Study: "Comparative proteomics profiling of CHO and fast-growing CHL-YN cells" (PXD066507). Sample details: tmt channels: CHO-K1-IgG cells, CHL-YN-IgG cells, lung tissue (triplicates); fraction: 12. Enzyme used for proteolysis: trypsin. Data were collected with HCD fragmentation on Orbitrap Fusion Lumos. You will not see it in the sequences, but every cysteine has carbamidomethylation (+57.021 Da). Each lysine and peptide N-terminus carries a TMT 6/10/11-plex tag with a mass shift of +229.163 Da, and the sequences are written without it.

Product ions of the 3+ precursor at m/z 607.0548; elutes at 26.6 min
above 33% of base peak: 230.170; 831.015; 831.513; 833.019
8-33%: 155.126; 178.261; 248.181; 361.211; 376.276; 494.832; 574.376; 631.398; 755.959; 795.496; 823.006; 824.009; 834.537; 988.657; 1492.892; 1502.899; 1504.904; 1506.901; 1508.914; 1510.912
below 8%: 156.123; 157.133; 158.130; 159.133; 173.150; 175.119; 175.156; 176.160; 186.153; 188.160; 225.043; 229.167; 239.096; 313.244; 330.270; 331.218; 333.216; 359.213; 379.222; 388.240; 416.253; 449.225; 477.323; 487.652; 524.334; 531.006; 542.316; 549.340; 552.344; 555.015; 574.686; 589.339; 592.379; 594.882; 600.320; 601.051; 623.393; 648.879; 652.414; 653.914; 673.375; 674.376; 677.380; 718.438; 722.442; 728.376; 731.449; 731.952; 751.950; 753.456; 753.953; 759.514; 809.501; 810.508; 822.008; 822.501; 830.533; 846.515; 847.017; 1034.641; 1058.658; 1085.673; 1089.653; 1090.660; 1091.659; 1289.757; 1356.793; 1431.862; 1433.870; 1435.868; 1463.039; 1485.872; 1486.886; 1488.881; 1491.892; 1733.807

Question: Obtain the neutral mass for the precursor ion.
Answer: 1818.143 Da, which is the difference m/z − 1.00728 multiplied by 3.

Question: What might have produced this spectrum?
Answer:
1. EKDKGPTK 0.99

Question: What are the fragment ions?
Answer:
- cleaved tag, 230.170
- a1+, 331.218
- b1+, 359.213
- y1+, 376.276
- b3++, 416.253
- y2+, 477.323
- y7+++, 487.652
- y5++, 494.832
- y6++, 552.344
- y3+, 574.376
- b4++, 594.882
- parent-H2O+++, 601.051
- b5++, 623.393
- y4+, 631.398
- b7++, 722.442
- y5+, 988.657
- y6-H2O+, 1085.673